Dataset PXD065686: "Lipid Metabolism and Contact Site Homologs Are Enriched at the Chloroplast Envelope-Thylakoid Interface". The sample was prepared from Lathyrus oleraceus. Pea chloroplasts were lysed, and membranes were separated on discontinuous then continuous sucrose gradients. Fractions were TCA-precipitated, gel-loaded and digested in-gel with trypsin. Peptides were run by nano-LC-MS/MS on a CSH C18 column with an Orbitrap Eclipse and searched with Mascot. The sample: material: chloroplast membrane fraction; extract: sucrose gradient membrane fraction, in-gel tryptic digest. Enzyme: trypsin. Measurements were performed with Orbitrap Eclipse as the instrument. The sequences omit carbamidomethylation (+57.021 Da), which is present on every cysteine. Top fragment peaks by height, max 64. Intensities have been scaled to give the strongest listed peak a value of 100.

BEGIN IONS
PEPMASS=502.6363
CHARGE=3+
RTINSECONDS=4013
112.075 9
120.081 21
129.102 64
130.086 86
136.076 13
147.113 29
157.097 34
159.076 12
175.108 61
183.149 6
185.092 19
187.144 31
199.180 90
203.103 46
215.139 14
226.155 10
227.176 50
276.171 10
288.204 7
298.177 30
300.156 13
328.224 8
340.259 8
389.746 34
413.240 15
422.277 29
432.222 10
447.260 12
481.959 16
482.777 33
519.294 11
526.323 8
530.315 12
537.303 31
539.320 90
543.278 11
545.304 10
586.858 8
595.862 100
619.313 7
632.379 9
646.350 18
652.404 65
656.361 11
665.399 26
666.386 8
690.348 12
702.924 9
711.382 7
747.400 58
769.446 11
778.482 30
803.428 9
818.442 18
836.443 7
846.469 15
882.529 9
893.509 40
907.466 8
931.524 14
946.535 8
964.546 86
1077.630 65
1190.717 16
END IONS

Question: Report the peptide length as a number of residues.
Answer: 13 residues.

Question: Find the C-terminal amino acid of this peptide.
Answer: Lysine, symbol K.

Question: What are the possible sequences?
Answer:
1) TTILLADLKDFKK: very strong, 99%

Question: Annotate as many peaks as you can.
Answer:
147.113: y1
422.277: y3
537.303: y4
665.399: y5
778.482: y6
389.746: y6++
893.509: y7
447.260: y7++
964.546: y8
482.777: y8++
1077.630: y9
539.320: y9++
1190.717: y10
595.862: y10++
652.404: y11++
702.924: y12++
203.103: b2
129.102: y1-H2O
130.086: y1-NH3
519.294: y4-H2O
946.535: y8-H2O
530.315: y9-H2O++
586.858: y10-H2O++
185.092: b2-H2O
298.177: b3-H2O
175.108: a2
187.144: int TI-CO
199.180: int IL-CO
215.139: int TI
227.176: int IL
276.171: int FK
300.156: int LAD
328.224: int TIL
340.259: int ILL
413.240: int LLAD
120.081: imm F